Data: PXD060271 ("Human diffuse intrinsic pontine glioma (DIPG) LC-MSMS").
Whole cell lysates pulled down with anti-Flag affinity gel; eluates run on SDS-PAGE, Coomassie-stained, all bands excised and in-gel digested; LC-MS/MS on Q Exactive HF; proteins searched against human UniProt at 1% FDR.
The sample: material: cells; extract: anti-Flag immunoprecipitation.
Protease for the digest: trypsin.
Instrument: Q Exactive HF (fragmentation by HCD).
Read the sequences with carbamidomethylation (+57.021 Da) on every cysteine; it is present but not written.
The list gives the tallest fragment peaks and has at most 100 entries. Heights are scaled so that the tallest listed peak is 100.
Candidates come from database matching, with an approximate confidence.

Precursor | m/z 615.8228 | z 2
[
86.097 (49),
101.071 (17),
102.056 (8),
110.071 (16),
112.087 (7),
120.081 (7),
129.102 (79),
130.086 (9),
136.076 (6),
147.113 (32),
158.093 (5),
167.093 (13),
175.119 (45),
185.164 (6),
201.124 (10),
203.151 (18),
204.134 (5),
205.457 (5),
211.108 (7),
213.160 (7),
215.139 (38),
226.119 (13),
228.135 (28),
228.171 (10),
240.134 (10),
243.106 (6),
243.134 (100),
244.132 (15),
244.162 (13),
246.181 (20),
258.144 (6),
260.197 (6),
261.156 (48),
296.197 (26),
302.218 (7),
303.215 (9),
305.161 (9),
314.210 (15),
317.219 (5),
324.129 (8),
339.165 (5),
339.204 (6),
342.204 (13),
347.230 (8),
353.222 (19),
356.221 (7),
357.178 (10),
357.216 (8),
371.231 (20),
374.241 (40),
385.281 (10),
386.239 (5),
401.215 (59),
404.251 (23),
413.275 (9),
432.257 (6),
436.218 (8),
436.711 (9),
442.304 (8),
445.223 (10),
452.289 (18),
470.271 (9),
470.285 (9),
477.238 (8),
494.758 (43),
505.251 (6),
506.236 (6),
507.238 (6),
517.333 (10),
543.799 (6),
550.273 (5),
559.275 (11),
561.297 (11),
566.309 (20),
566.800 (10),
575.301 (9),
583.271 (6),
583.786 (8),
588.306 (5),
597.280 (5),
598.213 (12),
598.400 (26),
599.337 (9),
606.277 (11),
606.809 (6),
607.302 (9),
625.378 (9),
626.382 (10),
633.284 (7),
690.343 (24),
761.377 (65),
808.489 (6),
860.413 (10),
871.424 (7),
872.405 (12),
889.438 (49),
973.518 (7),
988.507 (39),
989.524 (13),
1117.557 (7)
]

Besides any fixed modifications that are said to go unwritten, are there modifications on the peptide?
None to report.

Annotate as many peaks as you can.
147.113 y1+ | 303.215 y2+ | 432.257 y3+ | 561.297 y4+ | 690.343 y5+ | 761.377 y6+ | 889.438 y7+ | 445.223 y7++ | 988.507 y8+ | 494.758 y8++ | 1117.557 y9+ | 559.275 y9++ | 243.134 b2+ | 342.204 b3+ | 129.102 y1-H2O+ | 130.086 y1-NH3+ | 871.424 y7-H2O+ | 872.405 y7-NH3+ | 436.218 y7-H2O++ | 436.711 y7-NH3++ | 550.273 y9-H2O++ | 215.139 a2+ | 314.210 a3+ | 606.809 precursor-H2O++ | 607.302 precursor-NH3++ | 339.165 EVQ-H2O internal | 357.178 EVQ internal | 86.097 imm L/I | 101.071 imm Q | 102.056 imm E | 112.087 imm R-NH3

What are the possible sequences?
1) LEVQAEEERK: 99%

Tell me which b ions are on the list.
b2 and b3.

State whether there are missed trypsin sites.
Yes: after R9 (1 in all).